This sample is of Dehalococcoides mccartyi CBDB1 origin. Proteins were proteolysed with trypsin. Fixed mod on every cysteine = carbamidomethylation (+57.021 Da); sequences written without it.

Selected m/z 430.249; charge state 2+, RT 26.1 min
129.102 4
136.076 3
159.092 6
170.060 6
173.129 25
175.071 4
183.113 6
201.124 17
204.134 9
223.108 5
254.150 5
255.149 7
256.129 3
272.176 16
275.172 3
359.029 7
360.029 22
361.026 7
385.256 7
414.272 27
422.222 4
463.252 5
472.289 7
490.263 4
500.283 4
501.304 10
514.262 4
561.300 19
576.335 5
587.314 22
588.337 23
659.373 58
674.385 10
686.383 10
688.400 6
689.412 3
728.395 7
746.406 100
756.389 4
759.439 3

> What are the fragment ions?
746.406: y8, 659.373: y7, 414.272: y4, 173.129: a2, 588.337: y6, 201.124: b2, 501.304: y5, 204.134: y2, 728.395: y8-H2O, 183.113: b2-H2O, 254.150: b3-H2O, 129.102: y1-H2O, 175.071: int SS

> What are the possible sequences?
ISASSPIGK
Assignment confidence: very high
Alternative assignments: none
Probable second peptide in the scan: WIATNAGK, 2+, precursor 430.73. Ions: 275.172: y3, 490.263: y5, 561.300: y6, 674.385: y7